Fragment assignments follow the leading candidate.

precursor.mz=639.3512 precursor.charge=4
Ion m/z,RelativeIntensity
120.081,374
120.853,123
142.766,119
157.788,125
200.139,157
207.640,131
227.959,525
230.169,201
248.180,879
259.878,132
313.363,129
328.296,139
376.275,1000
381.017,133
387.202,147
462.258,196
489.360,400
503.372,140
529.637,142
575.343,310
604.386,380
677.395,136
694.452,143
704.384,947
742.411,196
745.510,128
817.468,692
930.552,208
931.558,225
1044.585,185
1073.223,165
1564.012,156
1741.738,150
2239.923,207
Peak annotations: y1 +K[+229.1629] 376.275, y2 +I 489.360, y3 +D 604.386, b2 +[+229.1629]-TM 462.258, b3 +L 575.343, b4 +E 704.384, b5 +L 817.468, b6 +L 930.552, immonium F 120.081, whole tag 230.169, b6 iso1 931.558
Proposed sequence: [+229.1629]-TMLELLNQLDGFSSTADIK[+229.1629] [99%]
PTMs: a TMT 6/10/11-plex tag on the N-terminus and a TMT 6/10/11-plex tag on K19; Monoisotopic mass: 2553.3766 Da; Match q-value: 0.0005; Source protein: 26S proteasome regulatory complex subunit p50 (Rpt5, Q9V3V6); Position in protein: 298-316; Organism: Drosophila melanogaster; Observed mass: 2553.376 Da; Order not shown by the fragments: T1-M2, N7-A16

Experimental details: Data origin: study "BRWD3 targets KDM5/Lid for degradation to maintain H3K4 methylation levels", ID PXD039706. Sample: Drosophila melanogaster. The sample: material: embryos; time: 18-24 h after egg laying; extract: anti-HA immunoprecipitation; mixed conditions: BRWD3-HA IP and Oregon-R control IP, 3 replicates each. The proteins underwent trypsin digestion. Run on Orbitrap Fusion, fragmented with HCD.